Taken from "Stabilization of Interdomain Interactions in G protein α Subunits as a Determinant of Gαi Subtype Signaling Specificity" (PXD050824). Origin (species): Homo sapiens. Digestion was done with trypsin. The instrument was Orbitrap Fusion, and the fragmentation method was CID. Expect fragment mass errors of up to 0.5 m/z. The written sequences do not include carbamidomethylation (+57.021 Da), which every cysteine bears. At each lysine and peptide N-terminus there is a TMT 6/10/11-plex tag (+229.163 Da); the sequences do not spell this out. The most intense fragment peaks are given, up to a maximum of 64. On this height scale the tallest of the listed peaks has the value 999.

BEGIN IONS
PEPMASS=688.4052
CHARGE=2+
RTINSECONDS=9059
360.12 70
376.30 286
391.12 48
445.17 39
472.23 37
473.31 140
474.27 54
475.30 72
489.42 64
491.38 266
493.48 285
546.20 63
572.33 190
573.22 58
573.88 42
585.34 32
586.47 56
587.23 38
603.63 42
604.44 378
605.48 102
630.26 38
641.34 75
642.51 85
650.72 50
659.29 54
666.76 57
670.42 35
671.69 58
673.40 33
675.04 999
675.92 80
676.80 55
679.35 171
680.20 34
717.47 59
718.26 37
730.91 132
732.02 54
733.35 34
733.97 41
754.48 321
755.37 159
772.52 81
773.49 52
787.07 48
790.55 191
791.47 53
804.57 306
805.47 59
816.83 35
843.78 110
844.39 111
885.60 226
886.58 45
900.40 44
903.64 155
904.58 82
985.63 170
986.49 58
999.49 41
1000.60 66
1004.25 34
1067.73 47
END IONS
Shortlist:
#1 MNVTPEVK (prob. 0.45)
#2 M[Oxidation]NIPLGEK (prob. 0.15)
#3 another sequence or form (prob. 0.40)
Observed mass: 1374.796 Da
Ions assigned, taking the likeliest candidate: 376.30 y1, 586.47 y3-H2O, 604.44 y3, 605.48 y3 isotope, 679.35 p-H2O 2+, 754.48 b5-H2O, 755.37 b5-H2O isotope, 772.52 b5, 773.49 b5 isotope, 1000.60 b7